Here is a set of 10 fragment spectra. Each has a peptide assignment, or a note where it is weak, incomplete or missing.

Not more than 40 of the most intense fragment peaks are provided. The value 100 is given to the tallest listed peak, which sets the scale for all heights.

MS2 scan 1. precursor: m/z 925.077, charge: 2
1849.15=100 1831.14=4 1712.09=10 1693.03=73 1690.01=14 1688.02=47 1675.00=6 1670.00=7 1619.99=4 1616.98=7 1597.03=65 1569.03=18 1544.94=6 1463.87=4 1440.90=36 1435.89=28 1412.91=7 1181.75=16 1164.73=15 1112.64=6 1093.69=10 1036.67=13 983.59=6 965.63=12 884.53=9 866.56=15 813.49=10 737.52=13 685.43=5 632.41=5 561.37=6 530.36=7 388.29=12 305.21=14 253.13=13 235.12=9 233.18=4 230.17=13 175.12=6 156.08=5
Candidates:
1. [+304.2071]-K[+304.2071]EVAGAK[+304.2071]PH, 0.99
PTMs: a TMTpro tag on the N-terminus, a TMTpro tag on K1 and a TMTpro tag on K7
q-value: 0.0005
Protein: MICOS complex subunit MIC60 (IMMT, Q16891)
Residues: 315-323
Cleavage: one end was not made by the enzyme
Ion assignments: precursor = 1849.15; b7 = 1597.03; a7 = 1569.03; b6 = 1164.73; b2 = 866.56; tag ion = 305.21; y2 = 253.13; b4 = 1036.67; b1 = 737.52; b3 = 965.63; y5 = 813.49; b5 = 1093.69; y6 = 884.53; y2-H2O = 235.12; y7 = 983.59; y8 = 1112.64; int GAK[+304.2071] = 561.37; int AGAK[+304.2071] = 632.41; y1 = 156.08; y3 = 685.43

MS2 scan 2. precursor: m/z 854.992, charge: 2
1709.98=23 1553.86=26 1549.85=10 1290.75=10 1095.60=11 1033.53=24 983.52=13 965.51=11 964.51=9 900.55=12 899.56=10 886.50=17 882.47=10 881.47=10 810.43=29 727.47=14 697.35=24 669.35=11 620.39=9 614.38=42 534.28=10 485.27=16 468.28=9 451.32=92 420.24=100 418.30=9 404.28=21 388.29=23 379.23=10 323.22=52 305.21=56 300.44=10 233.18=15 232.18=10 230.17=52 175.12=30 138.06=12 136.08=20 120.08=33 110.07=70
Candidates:
1. [+304.2071]-N[+0.9840]NYIATIYK[+304.2071], 0.98
PTMs: a TMTpro tag on the N-terminus, deamidation on N1 and a TMTpro tag on K9
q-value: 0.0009
Protein: Phospholipid phosphatase 1 (PLPP1, O14494)
Residues: 92-100
Ion assignments: b1 = 420.24; y1 = 451.32; tag ion = 305.21; y2 = 614.38; b4 = 810.43; b3 = 697.35; immonium Y = 136.08; y3 = 727.47; a3 = 669.35; b6-H2O isotope = 965.51; b7 = 1095.60; b5 isotope = 882.47; y5 = 899.56; b5 = 881.47; b2 = 534.28; b6-H2O = 964.51

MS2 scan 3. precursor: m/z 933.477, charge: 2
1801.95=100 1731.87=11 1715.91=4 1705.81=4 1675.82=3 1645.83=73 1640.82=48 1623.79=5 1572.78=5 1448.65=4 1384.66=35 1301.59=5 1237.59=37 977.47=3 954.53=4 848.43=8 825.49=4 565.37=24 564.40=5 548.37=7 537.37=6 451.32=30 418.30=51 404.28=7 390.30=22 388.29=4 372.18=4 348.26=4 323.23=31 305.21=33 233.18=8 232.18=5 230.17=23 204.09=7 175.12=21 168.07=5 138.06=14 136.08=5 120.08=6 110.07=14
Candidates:
1. [+304.2071]-IFPYEM[+15.9949]LM[+31.9898]VTNR, 0.40
Ion assignments: b1 = 418.30; y10-CH4SO = 1237.59; y11-CH4SO = 1384.66; tag ion = 305.21; b2 = 565.37; a1 = 390.30; y1 = 175.12; y7-CH4SO = 848.43; a2 = 537.37; immonium F = 120.08; y10 = 1301.59; immonium Y = 136.08; y11 = 1448.65; b4 = 825.49; b5 = 954.53; y8-CH4SO = 977.47

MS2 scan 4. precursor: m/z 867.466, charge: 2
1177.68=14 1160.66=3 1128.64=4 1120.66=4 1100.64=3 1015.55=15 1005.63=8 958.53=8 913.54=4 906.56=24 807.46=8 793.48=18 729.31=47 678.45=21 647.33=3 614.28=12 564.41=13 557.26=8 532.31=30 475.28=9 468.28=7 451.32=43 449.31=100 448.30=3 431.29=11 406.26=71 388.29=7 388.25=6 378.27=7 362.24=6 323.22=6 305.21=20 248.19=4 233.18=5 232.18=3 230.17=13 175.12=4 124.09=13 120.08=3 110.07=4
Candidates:
1. [+304.2071]-TC[+47.9847]GDVLDNLK[+304.2071], 0.90
PTMs: a TMTpro tag on the N-terminus, trioxidation on C2 and a TMTpro tag on K10
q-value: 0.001
Protein: Spermine synthase (SMS, P52788)
Residues: 236-245
Ion assignments: b1 = 406.26; b4 = 729.31; y1 = 451.32; y5 = 906.56; y3 = 678.45; tag ion = 305.21; y4 = 793.48; y8 = 1177.68; y2 = 564.41; b3 = 614.28; y6 = 1005.63; b2 = 557.26; a1 = 378.27; y7 = 1120.66; y8-NH3 = 1160.66

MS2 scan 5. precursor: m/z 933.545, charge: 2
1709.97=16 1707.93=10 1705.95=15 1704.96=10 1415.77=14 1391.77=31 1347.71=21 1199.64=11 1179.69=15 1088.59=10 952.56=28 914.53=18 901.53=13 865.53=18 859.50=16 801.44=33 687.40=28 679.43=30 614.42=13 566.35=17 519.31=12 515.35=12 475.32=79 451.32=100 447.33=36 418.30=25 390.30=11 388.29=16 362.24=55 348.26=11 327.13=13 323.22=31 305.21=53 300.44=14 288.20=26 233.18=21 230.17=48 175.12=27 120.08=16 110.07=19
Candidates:
1. [+304.2071]-GLPDNISSVLN[+0.9840]K[+304.2071], 0.99
PTMs: a TMTpro tag on the N-terminus, deamidation on N11 and a TMTpro tag on K12
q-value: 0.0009
Protein: UTP--glucose-1-phosphate uridylyltransferase (UGP2, Q16851)
Residues: 96-107
Ion assignments: y1 = 451.32; b2 = 475.32; b1 = 362.24; tag ion = 305.21; a2 = 447.33; b5 = 801.44; y10 = 1391.77; y3 = 679.43; y6 = 952.56; b4 = 687.40; y5 = 865.53; b6 = 914.53; y2 = 566.35; y8 = 1179.69; b11 = 1415.77; int PDN = 327.13; b8 = 1088.59

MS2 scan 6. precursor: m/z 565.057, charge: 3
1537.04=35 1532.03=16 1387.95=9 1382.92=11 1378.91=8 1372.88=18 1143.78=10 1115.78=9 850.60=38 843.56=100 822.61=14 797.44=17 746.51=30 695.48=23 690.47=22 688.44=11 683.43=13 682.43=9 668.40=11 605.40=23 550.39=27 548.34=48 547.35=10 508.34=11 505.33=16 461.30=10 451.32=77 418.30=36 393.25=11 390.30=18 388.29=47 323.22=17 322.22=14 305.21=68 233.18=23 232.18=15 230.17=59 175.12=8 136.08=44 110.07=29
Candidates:
1. [+304.2071]-LK[+304.2071]PPVVK[+304.2071], 0.98
PTMs: a TMTpro tag on the N-terminus, a TMTpro tag on K2 and a TMTpro tag on K7
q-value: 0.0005
Protein: Myosin-binding protein C, cardiac-type (MYBPC3, Q14896)
Residues: 184-190
Cleavage: one end was not made by the enzyme
Ion assignments: y5 = 843.56; y1 = 451.32; tag ion = 305.21; b2 = 850.60; b1 = 418.30; y4 = 746.51; y2 = 550.39; a1 = 390.30; a2 = 822.61; int PPVV = 393.25; b5 = 1143.78; a5 = 1115.78

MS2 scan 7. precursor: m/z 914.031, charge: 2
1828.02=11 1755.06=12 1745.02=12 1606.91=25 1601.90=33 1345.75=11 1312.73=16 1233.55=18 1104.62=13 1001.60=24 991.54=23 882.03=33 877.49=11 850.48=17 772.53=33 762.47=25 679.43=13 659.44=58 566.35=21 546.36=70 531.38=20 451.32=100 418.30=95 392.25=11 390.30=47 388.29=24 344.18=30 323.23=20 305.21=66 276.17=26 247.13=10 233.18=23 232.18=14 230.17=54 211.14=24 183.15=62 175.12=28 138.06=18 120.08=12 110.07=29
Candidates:
1. [+304.2071]-IQLINN[+0.9840]M[+15.9949]LDK[+304.2071], 0.75
2. [+304.2071]-IQLIN[+0.9840]NM[+15.9949]LDK[+304.2071], 0.25
These differ only in where the modification sits.
Protein: Phosphoglycerate kinase 1 (PGK1, P00558)
Residues: 221-230
Ion assignments (first sequence): y1 = 451.32; b1 = 418.30; b2 = 546.36; tag ion = 305.21; b3 = 659.44; a1 = 390.30; b4 = 772.53; precursor-CH4SO^2+ = 882.03; y4-CH4SO = 762.47; b6 = 1001.60; y6-CH4SO = 991.54; y2 = 566.35; y3 = 679.43; y7-CH4SO = 1104.62; y5-CH4SO = 877.49

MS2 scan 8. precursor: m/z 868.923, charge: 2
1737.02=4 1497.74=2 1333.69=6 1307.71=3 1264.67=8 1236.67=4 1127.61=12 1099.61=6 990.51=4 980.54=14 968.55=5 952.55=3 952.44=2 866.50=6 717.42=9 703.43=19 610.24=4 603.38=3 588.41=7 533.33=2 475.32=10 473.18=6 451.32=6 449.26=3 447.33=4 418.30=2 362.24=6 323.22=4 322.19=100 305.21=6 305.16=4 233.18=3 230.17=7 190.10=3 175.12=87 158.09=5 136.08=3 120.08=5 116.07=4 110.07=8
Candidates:
1. [+304.2071]-GLIDYNFHC[+47.9847]FR, 0.90
PTMs: a TMTpro tag on the N-terminus and trioxidation on C9
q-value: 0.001
Ion assignments: y2 = 322.19; y1 = 175.12; b4 = 703.43; b6 = 980.54; b7 = 1127.61; b2 = 475.32; immonium H = 110.07; b8 = 1264.67; b3 = 588.41; y3 = 473.18; b1 = 362.24; tag ion = 305.21; b5 = 866.50; a7 = 1099.61; immonium F = 120.08; y1-NH3 = 158.09; y2-NH3 = 305.16; a8 = 1236.67; y4 = 610.24; a2 = 447.33; immonium Y = 136.08; a6 = 952.55

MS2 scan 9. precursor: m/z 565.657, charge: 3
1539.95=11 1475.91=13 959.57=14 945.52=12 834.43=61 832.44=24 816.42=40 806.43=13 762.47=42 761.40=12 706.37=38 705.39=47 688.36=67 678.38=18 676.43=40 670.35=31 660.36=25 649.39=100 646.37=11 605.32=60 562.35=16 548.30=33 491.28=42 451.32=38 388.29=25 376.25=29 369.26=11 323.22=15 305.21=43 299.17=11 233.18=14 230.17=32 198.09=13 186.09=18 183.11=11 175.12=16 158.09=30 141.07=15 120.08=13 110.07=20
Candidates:
1. [+304.2071]-ADGGTQVID[-18.0106]TK[+304.2071], 0.60
2. [+304.2071]-ADGGTQVIDT[-18.0106]K[+304.2071], 0.30
These differ only in where the modification sits.
Protein: Dihydrolipoyl dehydrogenase, mitochondrial (DLD, P09622)
Residues: 167-177
Ion assignments (first sequence): y3 = 649.39; b5-H2O = 688.36; b6 = 834.43; b4 = 605.32; tag ion = 305.21; y4 = 762.47; b2 = 491.28; b6-H2O = 816.42; y1 = 451.32; b5 = 706.37; b3 = 548.30; b1 = 376.25; y10^2+ = 660.36; a5 = 678.38; a6 = 806.43

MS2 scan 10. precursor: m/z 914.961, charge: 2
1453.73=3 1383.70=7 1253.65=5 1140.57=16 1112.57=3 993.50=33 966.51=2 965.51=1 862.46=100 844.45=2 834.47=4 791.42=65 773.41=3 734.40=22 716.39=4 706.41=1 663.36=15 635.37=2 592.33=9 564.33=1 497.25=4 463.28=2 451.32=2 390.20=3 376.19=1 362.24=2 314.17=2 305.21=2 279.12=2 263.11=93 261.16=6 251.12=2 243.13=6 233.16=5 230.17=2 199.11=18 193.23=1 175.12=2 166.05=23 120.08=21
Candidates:
1. [+304.2071]-GTEAAGAMFLEAIPM[+15.9949], 0.95
PTMs: a TMTpro tag on the N-terminus and oxidation on M15
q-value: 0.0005
Protein: Alpha-1-antitrypsin (SERPINA1, P01009)
Residues: 368-382
Cleavage: one end was not made by the enzyme
Ion assignments: b7 = 862.46; y2 = 263.11; b6 = 791.42; b8 = 993.50; y1 = 166.05; b5 = 734.40; immonium F = 120.08; y2-CH4SO = 199.11; b9 = 1140.57; b4 = 663.36; b3 = 592.33; int FL = 261.16; int LE = 243.13; b10 = 1253.65; int FL-CO = 233.16; a7 = 834.47; b5-H2O = 716.39; a9 = 1112.57; int FLE = 390.20; b12 = 1453.73; b6-H2O = 773.41; b7-H2O = 844.45; tag ion = 305.21; int LEA = 314.17; int MF-CO = 251.12; int MF = 279.12; b2 = 463.28; b1 = 362.24; a4 = 635.37; a8 isotope = 966.51; a8 = 965.51; a5 = 706.41; y3 = 376.19; a3 = 564.33

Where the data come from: The sample was sourced from Homo sapiens. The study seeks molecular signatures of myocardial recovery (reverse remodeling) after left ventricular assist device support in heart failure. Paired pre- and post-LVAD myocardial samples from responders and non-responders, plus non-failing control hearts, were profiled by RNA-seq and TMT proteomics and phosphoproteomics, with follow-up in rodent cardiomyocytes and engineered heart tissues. Digest: trypsin. Spectra were acquired on Q Exactive HF-X. Peaks come from MaxQuant's processed lists, in which most multiply charged fragments are given as 1+.